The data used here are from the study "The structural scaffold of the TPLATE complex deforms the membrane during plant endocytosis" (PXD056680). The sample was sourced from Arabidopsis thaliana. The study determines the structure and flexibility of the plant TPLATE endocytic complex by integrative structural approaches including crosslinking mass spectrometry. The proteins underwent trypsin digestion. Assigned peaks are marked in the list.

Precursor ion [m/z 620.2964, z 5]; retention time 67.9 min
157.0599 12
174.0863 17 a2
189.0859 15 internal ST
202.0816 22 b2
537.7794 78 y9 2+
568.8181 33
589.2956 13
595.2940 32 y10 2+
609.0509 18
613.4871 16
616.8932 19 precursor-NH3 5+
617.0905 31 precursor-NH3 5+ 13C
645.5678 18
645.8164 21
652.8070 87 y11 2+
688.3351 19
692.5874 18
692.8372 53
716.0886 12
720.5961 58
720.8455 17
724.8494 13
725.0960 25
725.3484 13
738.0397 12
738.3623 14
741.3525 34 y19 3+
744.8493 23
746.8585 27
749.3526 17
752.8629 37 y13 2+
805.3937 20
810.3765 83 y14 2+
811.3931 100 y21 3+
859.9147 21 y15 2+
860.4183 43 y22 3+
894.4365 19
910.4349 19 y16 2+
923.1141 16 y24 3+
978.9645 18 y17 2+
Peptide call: NSESTFPLHQHTVDSLDDERPSIETSR
P(correct): 99%
Chemical formula: C129H201N39O50 | Precursor mass error: +2.3 ppm | Share of listed intensity explained: 58% | Bond coverage: 13 of 26 | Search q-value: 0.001 | Residues the ladder does not order: N1-S2, S4-T5, P7-L8, H9-Q10, S15-L16, E19-R27